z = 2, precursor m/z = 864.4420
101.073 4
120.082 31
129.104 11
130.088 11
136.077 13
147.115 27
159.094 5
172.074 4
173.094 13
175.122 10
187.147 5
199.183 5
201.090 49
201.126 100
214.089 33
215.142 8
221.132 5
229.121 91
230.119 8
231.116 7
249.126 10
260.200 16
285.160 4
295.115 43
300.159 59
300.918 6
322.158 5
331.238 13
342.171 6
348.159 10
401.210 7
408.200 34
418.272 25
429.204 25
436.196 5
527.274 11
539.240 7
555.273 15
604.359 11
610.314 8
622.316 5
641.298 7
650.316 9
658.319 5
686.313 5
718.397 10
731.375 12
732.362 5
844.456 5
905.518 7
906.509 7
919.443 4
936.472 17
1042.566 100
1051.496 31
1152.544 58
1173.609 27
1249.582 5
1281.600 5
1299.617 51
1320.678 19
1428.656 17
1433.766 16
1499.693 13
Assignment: FM[Oxidation]LFMPTISSGPIDR
Est. probability: 0.99
Modifications: oxidation on M2
Share of listed intensity explained: 29%
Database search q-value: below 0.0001
Order taken from the database: F1-M2, P6-T7, S9-D14
Labelled peaks:
- y10+, 1042.566
- b2+, 295.115
- b3+, 408.200
- imm(F), 120.082
- y11+, 1173.609
- y12+, 1320.678
- y13+, 1433.766
- b4+, 555.273
- y7+, 731.375
- a4+, 527.274
- y1+, 175.122
- int. M[Oxidation]LFM, 539.240
- b2-CH4SO+, 231.116
- b5-CH4SO+, 622.316
- a5+, 658.319
- b5+, 686.313
- y8+, 844.456

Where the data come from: Conditions of this sample: material: bacterial cells; medium: meat simulation medium; time: exponential growth phase. The proteins were cleaved with trypsin. Instrument: Q Exactive HF-X (fragmentation by HCD).